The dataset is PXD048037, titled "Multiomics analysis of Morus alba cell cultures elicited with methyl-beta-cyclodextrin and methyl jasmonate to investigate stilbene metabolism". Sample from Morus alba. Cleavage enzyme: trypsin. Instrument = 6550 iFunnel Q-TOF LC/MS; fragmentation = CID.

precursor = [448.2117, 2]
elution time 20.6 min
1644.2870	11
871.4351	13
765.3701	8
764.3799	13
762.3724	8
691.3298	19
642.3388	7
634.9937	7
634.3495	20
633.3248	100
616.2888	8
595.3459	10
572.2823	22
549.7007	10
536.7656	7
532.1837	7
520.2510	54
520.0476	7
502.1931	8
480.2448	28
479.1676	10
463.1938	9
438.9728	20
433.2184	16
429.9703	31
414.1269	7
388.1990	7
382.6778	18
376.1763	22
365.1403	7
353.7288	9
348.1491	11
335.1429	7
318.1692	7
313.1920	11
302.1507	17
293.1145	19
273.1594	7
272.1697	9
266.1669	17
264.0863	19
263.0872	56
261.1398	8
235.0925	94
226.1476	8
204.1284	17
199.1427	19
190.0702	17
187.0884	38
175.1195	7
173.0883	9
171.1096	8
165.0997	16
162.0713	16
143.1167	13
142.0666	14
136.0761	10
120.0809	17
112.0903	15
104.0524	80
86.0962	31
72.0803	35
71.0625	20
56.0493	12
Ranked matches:
  MMLSGSNR - 99%
Modifications: none; Calculated monoisotopic mass: 894.4052 Da; Mass error: +4.1 ppm; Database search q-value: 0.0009
Fragment assignments:
1644.2870	11 <unassigned>
871.4351	13 <unassigned>
765.3701	8 <unassigned>
764.3799	13 <y7>
762.3724	8 <unassigned>
691.3298	19 <unassigned>
642.3388	7 <unassigned>
634.9937	7 <unassigned>
634.3495	20 <unassigned>
633.3248	100 <y6>
616.2888	8 <unassigned>
595.3459	10 <unassigned>
572.2823	22 <unassigned>
549.7007	10 <unassigned>
536.7656	7 <unassigned>
532.1837	7 <unassigned>
520.2510	54 <y5>
520.0476	7 <unassigned>
502.1931	8 <unassigned>
480.2448	28 <unassigned>
479.1676	10 <unassigned>
463.1938	9 <unassigned>
438.9728	20 <unassigned>
433.2184	16 <y4>
429.9703	31 <unassigned>
414.1269	7 <unassigned>
388.1990	7 <unassigned>
382.6778	18 <unassigned>
376.1763	22 <b3>
365.1403	7 <unassigned>
353.7288	9 <unassigned>
348.1491	11 <unassigned>
335.1429	7 <unassigned>
318.1692	7 <unassigned>
313.1920	11 <unassigned>
302.1507	17 <unassigned>
293.1145	19 <unassigned>
273.1594	7 <unassigned>
272.1697	9 <unassigned>
266.1669	17 <unassigned>
264.0863	19 <unassigned>
263.0872	56 <b2>
261.1398	8 <unassigned>
235.0925	94 <a2>
226.1476	8 <unassigned>
204.1284	17 <unassigned>
199.1427	19 <unassigned>
190.0702	17 <unassigned>
187.0884	38 <unassigned>
175.1195	7 <y1>
173.0883	9 <unassigned>
171.1096	8 <unassigned>
165.0997	16 <unassigned>
162.0713	16 <unassigned>
143.1167	13 <unassigned>
142.0666	14 <unassigned>
136.0761	10 <unassigned>
120.0809	17 <unassigned>
112.0903	15 <unassigned>
104.0524	80 <Imm-M>
86.0962	31 <Imm-L/I>
72.0803	35 <unassigned>
71.0625	20 <unassigned>
56.0493	12 <unassigned>